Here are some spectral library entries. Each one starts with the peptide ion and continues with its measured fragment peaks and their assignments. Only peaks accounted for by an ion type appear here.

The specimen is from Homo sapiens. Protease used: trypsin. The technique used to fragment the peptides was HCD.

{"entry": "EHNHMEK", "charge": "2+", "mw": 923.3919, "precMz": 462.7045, "Mz": [102.055, 104.053, 110.072, 129.102, 130.087, 147.113, 239.114, 249.099, 252.110, 258.145, 267.109, 269.107, 276.156, 363.142, 398.183, 407.197, 453.698, 500.200, 518.212, 544.255, 631.243, 641.267, 649.253, 658.298, 760.283, 778.294], "relInt": [10, 16, 50, 100, 65, 89, 13, 61, 43, 19, 48, 11, 14, 41, 44, 36, 87, 71, 34, 14, 11, 13, 17, 60, 33, 12], "ion": ["a1", "Imm-M", "Imm-H", "y1-H2O", "y1-NH3", "y1", "a2", "b2-H2O", "internal HN", "y2-H2O", "b2", "internal HM", "y2", "b3-H2O", "y6^2+", "y3", "p-H2O^2+", "b4-H2O", "b4", "y4", "b5-H2O", "y5-NH3", "b5", "y5", "b6-H2O", "b6"]}
Confidence: firm